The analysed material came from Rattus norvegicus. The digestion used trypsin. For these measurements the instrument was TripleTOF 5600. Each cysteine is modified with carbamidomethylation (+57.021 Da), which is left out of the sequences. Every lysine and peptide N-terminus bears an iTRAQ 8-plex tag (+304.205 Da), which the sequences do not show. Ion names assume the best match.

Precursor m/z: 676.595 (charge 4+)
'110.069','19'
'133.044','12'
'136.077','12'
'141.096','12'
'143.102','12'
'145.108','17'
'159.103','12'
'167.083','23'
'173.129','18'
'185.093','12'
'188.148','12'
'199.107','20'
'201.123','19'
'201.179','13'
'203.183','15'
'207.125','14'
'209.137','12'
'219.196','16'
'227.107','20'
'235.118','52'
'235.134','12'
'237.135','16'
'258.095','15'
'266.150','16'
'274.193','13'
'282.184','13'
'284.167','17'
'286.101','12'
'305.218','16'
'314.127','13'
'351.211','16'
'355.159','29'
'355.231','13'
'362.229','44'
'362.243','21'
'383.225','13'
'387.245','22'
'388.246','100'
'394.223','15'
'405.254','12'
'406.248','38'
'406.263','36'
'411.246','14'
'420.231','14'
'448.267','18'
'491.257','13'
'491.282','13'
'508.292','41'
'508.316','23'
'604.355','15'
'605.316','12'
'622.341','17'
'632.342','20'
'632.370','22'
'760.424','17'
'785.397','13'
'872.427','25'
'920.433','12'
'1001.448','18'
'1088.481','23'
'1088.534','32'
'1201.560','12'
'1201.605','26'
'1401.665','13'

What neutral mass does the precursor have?
It comes to 2702.351 Da, via (m/z − 1.00728) × 4.

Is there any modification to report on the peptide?
Modifications to report: none.

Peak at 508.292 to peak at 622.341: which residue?
Observed difference: 114.049. Matching residue: asparagine (N). Residue mass: 114.043.

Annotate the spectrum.
508.292,y(4)
406.263,b(1)
1088.534,y(9)
355.159,int PEQ
1201.605,y(10)
872.427,y(7)
110.069,imm H
760.424,b(4)
622.341,y(5)
604.355,a(3)
394.223,y(3)-NH3
411.246,y(3)
785.397,y(6)
383.225,int PSVV
491.282,y(4)-NH3
920.433,b(5)
136.077,imm Y
605.316,y(5)-NH3
133.044,imm C(cam)

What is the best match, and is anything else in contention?
1) TPEQCPSVVSLLSESYNPHVR (prob. 0.99)

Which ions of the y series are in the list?
y3, y4, y5, y6, y7, y9 and y10.

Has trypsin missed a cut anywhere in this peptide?
None were missed.

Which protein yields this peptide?
26S proteasome non-ATPase regulatory subunit 1 (Psmd1, O88761), residues 629 to 649.